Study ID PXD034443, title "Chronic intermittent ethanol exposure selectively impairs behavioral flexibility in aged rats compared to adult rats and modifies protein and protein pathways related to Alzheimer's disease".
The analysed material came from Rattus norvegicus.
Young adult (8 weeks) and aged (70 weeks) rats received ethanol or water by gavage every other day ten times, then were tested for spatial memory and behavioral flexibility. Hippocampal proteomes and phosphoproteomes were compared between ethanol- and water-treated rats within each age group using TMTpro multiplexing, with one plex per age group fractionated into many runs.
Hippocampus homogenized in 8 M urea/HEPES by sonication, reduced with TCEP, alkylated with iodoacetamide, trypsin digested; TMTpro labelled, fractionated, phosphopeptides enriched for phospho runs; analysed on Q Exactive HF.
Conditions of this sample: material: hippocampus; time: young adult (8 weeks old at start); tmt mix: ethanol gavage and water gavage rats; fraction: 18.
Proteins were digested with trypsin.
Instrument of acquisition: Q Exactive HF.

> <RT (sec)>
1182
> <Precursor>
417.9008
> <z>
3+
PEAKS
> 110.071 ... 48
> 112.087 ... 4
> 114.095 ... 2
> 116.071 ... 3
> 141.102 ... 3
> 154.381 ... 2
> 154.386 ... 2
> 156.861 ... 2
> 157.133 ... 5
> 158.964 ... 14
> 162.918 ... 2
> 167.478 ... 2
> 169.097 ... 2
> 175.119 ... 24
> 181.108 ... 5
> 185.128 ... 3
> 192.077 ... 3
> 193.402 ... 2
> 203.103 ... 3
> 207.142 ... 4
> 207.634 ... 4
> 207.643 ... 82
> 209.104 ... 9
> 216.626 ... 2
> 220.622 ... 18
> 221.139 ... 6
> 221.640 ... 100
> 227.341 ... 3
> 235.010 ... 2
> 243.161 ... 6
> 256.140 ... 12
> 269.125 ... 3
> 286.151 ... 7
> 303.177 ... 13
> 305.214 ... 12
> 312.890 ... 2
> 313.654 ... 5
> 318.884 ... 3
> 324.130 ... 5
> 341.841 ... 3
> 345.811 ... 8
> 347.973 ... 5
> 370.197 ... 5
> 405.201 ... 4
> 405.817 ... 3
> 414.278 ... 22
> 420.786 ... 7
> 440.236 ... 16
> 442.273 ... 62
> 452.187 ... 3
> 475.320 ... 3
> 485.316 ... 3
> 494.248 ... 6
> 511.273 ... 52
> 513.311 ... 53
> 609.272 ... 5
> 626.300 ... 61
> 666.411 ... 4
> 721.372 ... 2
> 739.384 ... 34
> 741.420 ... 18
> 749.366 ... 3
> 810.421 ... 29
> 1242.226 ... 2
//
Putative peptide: (+304.21)-HALDAHQR
Assignment confidence: very high, 99%
Other candidates: none
Modifications: a TMTpro tag on the N-terminus | Precursor mass error: +0.1 ppm | Matched intensity: 76% | Backbone bonds with an ion: 7 of 7 | Observed mass: 1250.681 Da
Identified fragments: 221.640 is b(1)++ | 442.273 is b(1)+ | 626.300 is y(5)+ | 513.311 is b(2)+ | 511.273 is y(4)+ | 110.071 is imm H | 739.384 is y(6)+ | 810.421 is y(7)+ | 175.119 is y(1)+ | 414.278 is a(1)+ | 741.420 is b(4)+ | 220.622 is y(3)++ | 440.236 is y(3)+ | 303.177 is y(2)+ | 256.140 is y(4)++ | 305.214 is intact tag | 209.104 is internal-AH | 286.151 is y(2)-NH3+ | 494.248 is y(4)-NH3+ | 157.133 is internal-AL-CO | 181.108 is internal-AH-CO | 324.130 is internal-DAH | 370.197 is y(6)++ | 313.654 is y(5)++ | 609.272 is y(5)-NH3+ | 112.087 is imm R-NH3 | 485.316 is a(2)+ | 452.187 is internal-DAHQ | 185.128 is internal-AL | 721.372 is y(6)-H2O+